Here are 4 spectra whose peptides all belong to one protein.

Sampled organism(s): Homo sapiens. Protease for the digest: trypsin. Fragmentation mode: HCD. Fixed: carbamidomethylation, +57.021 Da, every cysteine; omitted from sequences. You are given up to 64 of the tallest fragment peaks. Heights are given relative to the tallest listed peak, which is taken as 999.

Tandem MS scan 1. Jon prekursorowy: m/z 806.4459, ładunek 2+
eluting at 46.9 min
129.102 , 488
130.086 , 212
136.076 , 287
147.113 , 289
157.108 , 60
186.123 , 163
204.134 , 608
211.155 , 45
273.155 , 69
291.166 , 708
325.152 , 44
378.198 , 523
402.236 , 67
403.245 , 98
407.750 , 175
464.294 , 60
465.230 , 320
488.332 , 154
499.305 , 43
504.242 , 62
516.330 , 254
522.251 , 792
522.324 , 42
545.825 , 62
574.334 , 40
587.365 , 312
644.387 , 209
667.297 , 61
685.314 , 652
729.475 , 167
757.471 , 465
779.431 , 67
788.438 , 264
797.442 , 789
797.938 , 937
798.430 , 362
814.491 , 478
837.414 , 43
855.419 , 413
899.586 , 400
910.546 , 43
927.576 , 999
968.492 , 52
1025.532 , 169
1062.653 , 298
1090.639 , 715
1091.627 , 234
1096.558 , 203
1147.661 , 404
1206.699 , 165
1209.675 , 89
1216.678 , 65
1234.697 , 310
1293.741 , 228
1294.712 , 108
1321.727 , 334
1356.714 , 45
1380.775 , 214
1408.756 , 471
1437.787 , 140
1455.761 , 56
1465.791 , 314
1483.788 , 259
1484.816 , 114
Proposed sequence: RVFIAGLGLYGSSSGK, 99%
Fragment ions: {"147.113": "y1 +K", "204.134": "y2 +G", "291.166": "y3 +S", "378.198": "y4 +S", "465.230": "y5 +S", "522.251": "y6 +G", "685.314": "y7 +Y", "855.419": "y9 +GL", "1025.532": "y11 +GL", "1096.558": "y12 +A", "1356.714": "y14 +FI", "403.245": "b3 +RVF", "516.330": "b4 +I", "587.365": "b5 +A", "644.387": "b6 +G", "757.471": "b7 +L", "814.491": "b8 +G", "407.750": "b8^2+", "927.576": "b9 +L", "464.294": "b9^2+", "1090.639": "b10 +Y", "545.825": "b10^2+", "1147.661": "b11 +G", "574.334": "b11^2+", "1234.697": "b12 +S", "1321.727": "b13 +S", "1408.756": "b14 +S", "1465.791": "b15 +G", "129.102": "y1-18", "130.086": "y1-17", "186.123": "y2-18", "273.155": "y3-18", "504.242": "y6-18", "667.297": "y7-18", "837.414": "y9-18", "499.305": "b4-17", "910.546": "b9-17", "1216.678": "b12-18", "488.332": "a4", "729.475": "a7", "899.586": "a9", "1206.699": "a12", "1437.787": "a15", "797.442": "precursor-18^2+", "797.938": "precursor-17^2+", "136.076": "immonium Y"}

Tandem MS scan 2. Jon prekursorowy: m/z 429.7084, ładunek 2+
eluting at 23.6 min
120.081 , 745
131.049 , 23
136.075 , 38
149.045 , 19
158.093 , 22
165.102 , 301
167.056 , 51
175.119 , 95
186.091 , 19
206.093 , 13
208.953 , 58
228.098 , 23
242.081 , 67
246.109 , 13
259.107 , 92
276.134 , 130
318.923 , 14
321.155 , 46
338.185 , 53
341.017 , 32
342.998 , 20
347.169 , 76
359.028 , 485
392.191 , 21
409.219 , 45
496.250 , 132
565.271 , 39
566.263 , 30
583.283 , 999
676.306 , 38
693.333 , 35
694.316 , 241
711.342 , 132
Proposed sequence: FQSSAYR, 99%
Fragment ions: {"175.119": "y1 +R", "338.185": "y2 +Y", "409.219": "y3 +A", "496.250": "y4 +S", "583.283": "y5 +S", "711.342": "y6 +Q", "276.134": "b2 +FQ", "158.093": "y1-17", "321.155": "y2-17", "392.191": "y3-17", "565.271": "y5-18", "693.333": "y6-18", "694.316": "y6-17", "347.169": "y6-18^2+", "259.107": "b2-17", "228.098": "internal SSA-18", "246.109": "internal SSA", "120.081": "immonium F", "136.075": "immonium Y"}

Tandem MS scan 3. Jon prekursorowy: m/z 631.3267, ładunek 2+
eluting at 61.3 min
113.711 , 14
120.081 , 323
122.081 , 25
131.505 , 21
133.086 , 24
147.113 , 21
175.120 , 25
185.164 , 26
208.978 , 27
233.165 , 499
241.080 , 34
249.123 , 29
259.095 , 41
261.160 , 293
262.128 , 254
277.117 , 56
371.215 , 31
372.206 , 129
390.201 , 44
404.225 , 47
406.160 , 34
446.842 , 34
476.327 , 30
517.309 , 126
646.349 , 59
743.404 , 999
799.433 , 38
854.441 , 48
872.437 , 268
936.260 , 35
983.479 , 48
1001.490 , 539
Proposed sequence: LFEEPELTQR, 99%
Fragment ions: {"175.120": "y1 +R", "404.225": "y3 +TQ", "517.309": "y4 +L", "646.349": "y5 +E", "743.404": "y6 +P", "372.206": "y6^2+", "872.437": "y7 +E", "1001.490": "y8 +E", "261.160": "b2 +LF", "390.201": "b3 +E", "854.441": "y7-18", "983.479": "y8-18", "233.165": "a2", "249.123": "internal FE-28", "277.117": "internal FE", "406.160": "internal FEE", "120.081": "immonium F"}

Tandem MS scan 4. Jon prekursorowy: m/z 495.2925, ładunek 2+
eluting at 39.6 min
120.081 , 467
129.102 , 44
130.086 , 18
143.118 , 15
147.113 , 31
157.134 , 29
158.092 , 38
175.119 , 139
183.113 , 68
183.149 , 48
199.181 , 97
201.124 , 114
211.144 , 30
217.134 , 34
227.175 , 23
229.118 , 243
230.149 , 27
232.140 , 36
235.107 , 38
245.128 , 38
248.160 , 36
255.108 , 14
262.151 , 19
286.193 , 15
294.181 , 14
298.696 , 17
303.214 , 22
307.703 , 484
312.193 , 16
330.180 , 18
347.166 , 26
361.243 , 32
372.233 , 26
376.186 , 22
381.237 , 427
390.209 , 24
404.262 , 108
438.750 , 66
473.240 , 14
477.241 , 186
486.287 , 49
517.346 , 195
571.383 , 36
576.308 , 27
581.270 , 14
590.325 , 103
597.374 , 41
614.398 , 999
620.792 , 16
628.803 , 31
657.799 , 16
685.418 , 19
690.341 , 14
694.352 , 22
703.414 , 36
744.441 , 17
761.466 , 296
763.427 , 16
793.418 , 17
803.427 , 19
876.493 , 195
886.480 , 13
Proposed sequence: LDFPLTKR, 99%
Fragment ions: {"175.119": "y1 +R", "303.214": "y2 +K", "404.262": "y3 +T", "517.346": "y4 +L", "614.398": "y5 +P", "307.703": "y5^2+", "761.466": "y6 +F", "381.237": "y6^2+", "876.493": "y7 +D", "438.750": "y7^2+", "229.118": "b2 +LD", "376.186": "b3 +F", "473.240": "b4 +P", "158.092": "y1-17", "597.374": "y5-17", "298.696": "y5-18^2+", "744.441": "y6-17", "372.233": "y6-18^2+", "201.124": "a2", "486.287": "precursor-18^2+", "183.149": "internal PL-28", "211.144": "internal PL", "217.134": "internal FP-28", "230.149": "internal TK", "245.128": "internal FP", "294.181": "internal PLT-18", "312.193": "internal PLT", "120.081": "immonium F"}

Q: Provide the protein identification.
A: BTB/POZ domain-containing protein 6 (BTBD6, Q96KE9).

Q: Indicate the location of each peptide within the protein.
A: LFEEPELTQR (250-259), LDFPLTKR (376-383), FQSSAYR (394-400), RVFIAGLGLYGSSSGK (420-435).

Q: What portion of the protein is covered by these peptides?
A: 8% (41 of 538 residues).